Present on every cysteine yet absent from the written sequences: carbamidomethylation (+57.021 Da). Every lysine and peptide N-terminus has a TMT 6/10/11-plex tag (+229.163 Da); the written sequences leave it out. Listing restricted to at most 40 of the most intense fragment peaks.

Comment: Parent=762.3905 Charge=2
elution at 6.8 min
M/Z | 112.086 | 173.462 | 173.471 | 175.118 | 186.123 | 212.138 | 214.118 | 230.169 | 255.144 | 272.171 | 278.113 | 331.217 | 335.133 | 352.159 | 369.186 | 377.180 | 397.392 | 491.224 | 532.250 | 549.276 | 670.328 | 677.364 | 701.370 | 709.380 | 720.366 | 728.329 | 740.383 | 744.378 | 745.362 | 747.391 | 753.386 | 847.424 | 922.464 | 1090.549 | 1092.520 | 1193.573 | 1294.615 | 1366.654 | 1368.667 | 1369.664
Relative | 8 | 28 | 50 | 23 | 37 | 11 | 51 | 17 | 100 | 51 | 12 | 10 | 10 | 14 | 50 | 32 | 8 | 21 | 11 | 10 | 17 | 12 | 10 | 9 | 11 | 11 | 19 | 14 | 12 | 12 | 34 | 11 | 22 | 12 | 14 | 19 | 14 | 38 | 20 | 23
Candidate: TTSSAASSPATASR, highly likely
Monoisotopic mass: 1522.7790 Da | Matched intensity: 20% | Cleavages seen: 6 of 13 | Protein match: Uncharacterized protein (CTHT_0043130, G0SAQ6) | Protein positions: 293-306 | Protein's organism: Chaetomium thermophilum | Order taken from the database: S3-A5, A6-S8, P9-A10, T11-S13
Ion assignments: 112.086 = imm R-NH3, 175.118 = y1, 230.169 = cleaved tag, 331.217 = b1, 677.364 = b5, 753.386 = prec-H2O²⁺, 847.424 = y9, 922.464 = b8, 1090.549 = b10, 1092.520 = y12, 1193.573 = y13

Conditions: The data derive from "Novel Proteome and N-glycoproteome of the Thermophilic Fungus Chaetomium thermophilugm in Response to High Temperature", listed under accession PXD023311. The material is from Thermochaetoides thermophila. The sample: strain: CGMCC 3.17990; material: mycelium; medium: CCM medium; time: 3 days growth; temperature: 30, 50 and 55 °C mixed in one TMT set; fraction: 4. Peptides were generated by digestion with trypsin. Acquired on Q Exactive Plus with HCD.